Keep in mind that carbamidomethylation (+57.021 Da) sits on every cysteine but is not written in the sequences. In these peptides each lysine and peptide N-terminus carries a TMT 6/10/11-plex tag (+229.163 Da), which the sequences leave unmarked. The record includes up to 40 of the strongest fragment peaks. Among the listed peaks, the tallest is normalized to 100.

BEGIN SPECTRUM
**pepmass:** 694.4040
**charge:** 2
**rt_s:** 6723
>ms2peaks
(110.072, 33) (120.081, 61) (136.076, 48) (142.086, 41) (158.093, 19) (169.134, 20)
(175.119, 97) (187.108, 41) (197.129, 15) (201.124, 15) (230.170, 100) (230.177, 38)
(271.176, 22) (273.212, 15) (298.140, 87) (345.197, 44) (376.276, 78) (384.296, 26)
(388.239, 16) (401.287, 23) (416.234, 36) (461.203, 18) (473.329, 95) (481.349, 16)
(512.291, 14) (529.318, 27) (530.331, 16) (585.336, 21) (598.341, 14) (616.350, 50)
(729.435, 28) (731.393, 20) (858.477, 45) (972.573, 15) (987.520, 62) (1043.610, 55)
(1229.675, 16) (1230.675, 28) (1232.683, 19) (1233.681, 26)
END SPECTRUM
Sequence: DALSLEEILR
Estimated probability: 99%
Mods: only the fixed ones; Calculated mass: 1386.7921 Da; Intensity explained: 46%; Backbone bonds with an ion: 8 of 9; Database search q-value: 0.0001
Peak labels: 158.09 (y1-17), 175.12 (y1), 230.17 (tag ion), 271.18 (y2-17), 345.20 (b1), 388.24 (a2), 401.29 (y3), 416.23 (b2), 529.32 (b3), 530.33 (y4), 598.34 (b4-18), 616.35 (b4), 729.44 (b5), 858.48 (b6), 972.57 (y8), 987.52 (b7), 1043.61 (y9)

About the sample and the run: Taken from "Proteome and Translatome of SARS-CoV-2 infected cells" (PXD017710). Sample source (organism): Homo sapiens. Methanol/chloroform precipitation, urea lysis, LysC/trypsin digestion, C18 SepPak desalting, TMT labelling, pooling, high-pH reversed-phase fractionation (8 fractions); Q Exactive HF. Proteolysis was carried out with trypsin. Peptides were fragmented with HCD and the spectra were recorded on Q Exactive HF.